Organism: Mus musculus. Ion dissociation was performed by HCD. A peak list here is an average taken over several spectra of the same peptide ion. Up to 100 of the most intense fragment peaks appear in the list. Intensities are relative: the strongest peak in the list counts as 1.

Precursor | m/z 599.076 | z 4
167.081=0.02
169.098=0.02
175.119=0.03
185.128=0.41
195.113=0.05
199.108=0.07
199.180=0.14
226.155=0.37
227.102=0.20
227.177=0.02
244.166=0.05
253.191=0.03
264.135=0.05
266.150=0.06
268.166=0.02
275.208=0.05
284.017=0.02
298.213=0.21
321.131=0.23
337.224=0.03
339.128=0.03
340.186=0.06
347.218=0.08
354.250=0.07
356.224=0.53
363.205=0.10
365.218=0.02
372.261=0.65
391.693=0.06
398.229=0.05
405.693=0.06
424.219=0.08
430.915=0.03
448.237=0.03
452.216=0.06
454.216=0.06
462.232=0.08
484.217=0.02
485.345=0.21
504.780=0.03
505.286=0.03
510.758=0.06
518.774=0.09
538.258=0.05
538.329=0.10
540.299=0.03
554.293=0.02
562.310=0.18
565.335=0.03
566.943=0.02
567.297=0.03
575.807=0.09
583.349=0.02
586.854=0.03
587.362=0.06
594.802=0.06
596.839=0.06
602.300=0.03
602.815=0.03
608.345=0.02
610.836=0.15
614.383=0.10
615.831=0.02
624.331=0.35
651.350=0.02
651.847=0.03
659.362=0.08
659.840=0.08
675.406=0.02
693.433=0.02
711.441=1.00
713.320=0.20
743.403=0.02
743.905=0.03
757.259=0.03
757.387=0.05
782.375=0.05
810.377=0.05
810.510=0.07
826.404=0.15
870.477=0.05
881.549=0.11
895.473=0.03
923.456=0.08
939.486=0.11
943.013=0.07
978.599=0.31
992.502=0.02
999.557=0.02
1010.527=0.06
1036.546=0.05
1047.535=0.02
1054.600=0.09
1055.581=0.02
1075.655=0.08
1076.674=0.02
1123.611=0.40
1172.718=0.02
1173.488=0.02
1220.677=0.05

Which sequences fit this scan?
IAIITQREES[+79.9663]PPPAVPEIPKK
Confidence: high, 95%
Also possible: none in contention

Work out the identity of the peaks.
169.098 is int. PA, 185.128 is b2, 195.113 is int. PP, 199.108 is int. PE-28, 199.180 is int. II-28, 226.155 is int. PK, 227.102 is int. PE, 227.177 is int. II, 266.150 is int. PPA, 268.166 is int. PAV, 275.208 is y2, 298.213 is b3, 340.186 is int. PEI, 347.218 is y6-18^2, 354.250 is y3-18, 356.224 is y6^2, 363.205 is int. PPPA, 365.218 is int. PPAV, 372.261 is y3, 485.345 is y4, 538.329 is y10^2, 562.310 is b10-98^2, 565.335 is int. PEIPK, 586.854 is y11^2, 610.836 is b11-98^2, 614.383 is y5, 659.362 is b12-98^2, 693.433 is y6-18, 711.441 is y6, 743.403 is b14-98^2, 743.905 is b14-98^2 iso1, 810.510 is y7, 881.549 is y8, 943.013 is y17-98^2, 978.599 is y9, 999.557 is y18-98^2, 1054.600 is b9, 1075.655 is y10, 1076.674 is y10 iso1, 1123.611 is b10-98

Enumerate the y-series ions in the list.
y2, y3, y4, y5, y6, y7, y8, y9, y10 and y11.